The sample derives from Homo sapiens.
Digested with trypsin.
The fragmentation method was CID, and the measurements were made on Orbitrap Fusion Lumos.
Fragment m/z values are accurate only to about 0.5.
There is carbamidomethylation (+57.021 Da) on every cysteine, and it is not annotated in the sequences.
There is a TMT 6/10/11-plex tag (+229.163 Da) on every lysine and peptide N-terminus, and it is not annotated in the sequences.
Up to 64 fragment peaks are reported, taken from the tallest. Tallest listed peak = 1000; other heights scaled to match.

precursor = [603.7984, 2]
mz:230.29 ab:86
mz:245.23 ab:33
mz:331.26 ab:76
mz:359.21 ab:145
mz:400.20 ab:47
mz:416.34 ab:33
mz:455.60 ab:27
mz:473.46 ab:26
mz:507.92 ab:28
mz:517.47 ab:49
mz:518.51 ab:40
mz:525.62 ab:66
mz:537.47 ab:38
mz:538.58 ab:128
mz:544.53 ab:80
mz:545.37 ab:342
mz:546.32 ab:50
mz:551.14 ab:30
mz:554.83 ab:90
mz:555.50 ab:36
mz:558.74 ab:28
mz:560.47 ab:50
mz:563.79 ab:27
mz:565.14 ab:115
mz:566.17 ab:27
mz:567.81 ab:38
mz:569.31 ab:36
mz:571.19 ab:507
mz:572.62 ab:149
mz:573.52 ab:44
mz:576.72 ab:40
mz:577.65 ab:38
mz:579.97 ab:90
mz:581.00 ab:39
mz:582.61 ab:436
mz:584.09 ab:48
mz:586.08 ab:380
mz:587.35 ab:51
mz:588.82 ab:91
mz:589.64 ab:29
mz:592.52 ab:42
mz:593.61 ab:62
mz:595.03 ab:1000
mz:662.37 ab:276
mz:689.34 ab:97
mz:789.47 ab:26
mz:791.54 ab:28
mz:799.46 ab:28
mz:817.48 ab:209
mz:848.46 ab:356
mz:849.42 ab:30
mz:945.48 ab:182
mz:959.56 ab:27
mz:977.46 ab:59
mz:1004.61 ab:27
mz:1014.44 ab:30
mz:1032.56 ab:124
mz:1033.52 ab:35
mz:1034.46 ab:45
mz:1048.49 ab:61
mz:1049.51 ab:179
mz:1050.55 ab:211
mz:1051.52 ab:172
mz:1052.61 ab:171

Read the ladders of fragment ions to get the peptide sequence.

Precursor m/z = 603.7984, charge = 2+, neutral mass = 1205.582 Da.

y series read C-terminus first; origin at water plus a proton (19.018):
y(n) 662.37: +643.35 = an unresolved gap
y(n) 791.54: +129.17 = E
y(n) 848.46: +56.92 = G
Step from the last y ion to MH+: 358.13 = E with the terminal +229.16

The b-ion series, read from the N-terminus, with a start of 1.007 (one proton):
b1 359.21: +358.20 = E with the terminal +229.16
b2 416.34: +57.13 = G
b3 545.37: +129.03 = E
b5 689.34: +143.97 = a gap (could be G + S, in either order)
b6 817.48: +128.14 = Q
b7 945.48: +128.00 = Q
b8 1032.56: +87.08 = S
Spacing between the final b ion and MH+ minus water: 156.02 = R

Combined: EGE<143.97>QQSR. These steps give only the mass of each gap.

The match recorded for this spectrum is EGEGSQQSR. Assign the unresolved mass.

GS accounts for the 143.97 gap (calc. 144.053).
Its calculated mass is 1205.584 Da, and the precursor gives 1205.582.

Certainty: 99%
Peak assignments:
m/z 662.37: y6
m/z 791.54: y7 +E
m/z 848.46: y8 +G
m/z 359.21: b1 +E
m/z 416.34: b2 +G
m/z 545.37: b3 +E
m/z 689.34: b5 +GS
m/z 817.48: b6 +Q
m/z 945.48: b7 +Q
m/z 1032.56: b8 +S
m/z 245.23: y2-17
m/z 587.35: y5-18
m/z 799.46: b6-18
m/z 1014.44: b8-18
m/z 331.26: a1
m/z 517.47: a3
m/z 789.47: a6
m/z 595.03: precursor-18^2
m/z 546.32: b3 13C
m/z 849.42: y8 13C
m/z 1033.52: b8 13C